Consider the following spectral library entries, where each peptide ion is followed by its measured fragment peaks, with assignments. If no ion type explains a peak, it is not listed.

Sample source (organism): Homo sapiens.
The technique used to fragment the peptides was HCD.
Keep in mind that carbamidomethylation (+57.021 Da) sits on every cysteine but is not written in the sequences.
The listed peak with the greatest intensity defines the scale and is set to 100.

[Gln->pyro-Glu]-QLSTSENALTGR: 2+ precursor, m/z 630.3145
> 175.119[18%] y(1)
> 197.129[9%] a(2)
> 225.122[7%] b(2)
> 232.141[37%] y(2)
> 312.154[7%] b(3)
> 333.187[71%] y(3)
> 395.193[35%] b(4)-H2O
> 446.272[69%] y(4)
> 482.224[13%] b(5)-H2O
> 517.310[37%] y(5)
> 614.323[12%] y(6)-NH3
> 743.377[10%] y(7)-NH3
> 760.398[71%] y(7)
> 814.362[31%] b(8)
> 829.417[10%] y(8)-H2O
> 847.428[100%] y(8)
How sure: 99%

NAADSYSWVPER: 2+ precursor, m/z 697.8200
> 136.076[18%] imm. Y
> 158.093[40%] a(2)
> 175.120[65%] y(1)
> 186.088[50%] b(2)
> 240.099[15%] b(3)-NH3
> 257.125[15%] b(3)
> 384.189[14%] y(3)-NH3
> 401.216[100%] y(3)
> 500.282[24%] y(4)
> 686.362[20%] y(5)
> 773.395[53%] y(6)
> 936.457[36%] y(7)
> 1023.490[35%] y(8)
> 1138.518[54%] y(9)
> 1209.557[45%] y(10)
How sure: 90%

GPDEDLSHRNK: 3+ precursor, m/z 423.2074
> 102.056[7%] imm. E
> 110.072[19%] imm. H
> 127.087[77%] a(2)
> 129.103[48%] y(1)-H2O
> 130.087[15%] y(1)-NH3
> 147.113[23%] y(1)
> 155.082[25%] b(2)
> 213.087[10%] PD internal
> 217.081[11%] DE-CO internal
> 245.078[17%] DE internal
> 270.108[11%] b(3)
> 358.163[13%] EDL internal
> 360.104[24%] DED internal
> 368.715[8%] y(6)-H2O 2+
> 377.722[24%] y(6) 2+
> 404.200[59%] y(10) 3+
> 417.256[9%] y(3)
> 435.234[16%] y(7) 2+
> 490.750[15%] y(8)-H2O 2+
> 499.755[23%] y(8) 2+
> 548.263[17%] y(9)-H2O 2+
> 548.762[18%] y(9)-H2O 2+ isotope
> 554.316[11%] y(4)
> 557.269[100%] y(9) 2+
> 605.795[9%] y(10) 2+
> 641.349[23%] y(5)
> 754.432[9%] y(6)
> 869.459[8%] y(7)
How sure: 99%

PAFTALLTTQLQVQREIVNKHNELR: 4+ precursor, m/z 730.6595
> 120.081[23%] imm. F
> 141.102[66%] a(2)
> 169.097[100%] b(2)
> 173.092[13%] TA internal
> 175.119[13%] y(1)
> 230.113[16%] TQ internal
> 286.175[19%] TAL internal
> 288.202[31%] y(2)
> 302.149[28%] AFT-H2O internal
> 316.165[38%] b(3)
> 320.159[17%] AFT internal
> 334.676[25%] y(5) 2+
> 399.203[15%] b(4)-H2O
> 417.208[14%] b(4)
> 470.238[20%] b(5)-H2O
> 488.249[25%] b(5)
> 531.288[18%] y(4)
> 601.333[26%] b(6)
> 668.345[36%] y(5)
> 702.390[14%] y(17) 3+
> 726.407[10%] precursor-NH3 4+
> 726.655[10%] precursor-NH3 4+ isotope
> 736.071[28%] y(18) 3+
> 768.424[17%] y(12) 2+
> 773.766[32%] y(19) 3+
> 811.462[23%] y(20) 3+
> 817.955[16%] y(13) 2+
> 868.822[11%] y(22) 3+
> 881.985[27%] y(14) 2+
> 910.482[14%] y(7)
> 917.846[12%] y(23) 3+
> 938.527[28%] y(15) 2+
> 1002.556[22%] y(16) 2+
> 1009.551[10%] y(8)
> 1053.082[33%] y(17) 2+
> 1103.604[61%] y(18) 2+
> 1160.145[35%] y(19) 2+
How sure: 99%

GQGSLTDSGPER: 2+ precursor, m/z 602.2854
> 169.062[43%] b(2)-NH3
> 186.088[62%] b(2)
> 243.109[13%] b(3)
> 458.237[31%] y(4)
> 545.266[53%] y(5)
> 660.295[63%] y(6)
> 761.348[100%] y(7)
> 874.435[19%] y(8)
> 961.458[21%] y(9)
> 1018.487[90%] y(10)
How sure: 99%